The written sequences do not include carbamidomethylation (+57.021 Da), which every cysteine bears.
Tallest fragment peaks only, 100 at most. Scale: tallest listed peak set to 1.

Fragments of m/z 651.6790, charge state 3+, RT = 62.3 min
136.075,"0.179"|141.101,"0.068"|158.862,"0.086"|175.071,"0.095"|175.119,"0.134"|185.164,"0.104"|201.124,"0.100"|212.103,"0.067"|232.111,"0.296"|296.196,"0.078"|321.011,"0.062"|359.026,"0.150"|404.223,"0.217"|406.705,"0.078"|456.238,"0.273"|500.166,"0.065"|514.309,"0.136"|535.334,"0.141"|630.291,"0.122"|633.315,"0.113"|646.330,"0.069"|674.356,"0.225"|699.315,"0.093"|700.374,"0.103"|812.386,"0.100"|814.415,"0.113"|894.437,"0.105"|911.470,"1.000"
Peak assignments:
- y1, 175.119
- internal LS, 201.124
- internal PN, 212.103
- a2, 232.111
- y8^2, 456.238
- y4, 514.309
- b5, 630.291
- y6, 700.374
- y7, 814.415
- y8-NH3, 894.437
- y8, 911.470
What it could be: {"CVEQLLSLVPNADNPKR": 0.90}
Modified residues: only the fixed ones
Formula: C83H141N25O27S
Error: +0.1 ppm
Matched intensity: 56%
Protein's organism: Aspergillus brasiliensis
Order taken from the database: C1-L5, L6-V9, A12-D13, N14-K16

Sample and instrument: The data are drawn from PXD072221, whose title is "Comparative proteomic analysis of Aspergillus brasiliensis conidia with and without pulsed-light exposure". Sample organism: Aspergillus brasiliensis CBS 101740. Experimental condition: strain: CBS 101740; material: conidia; treatment: pulsed light; dose: 1.24 J/cm2. Proteins were proteolysed with trypsin. MS instrument: Q Exactive HF.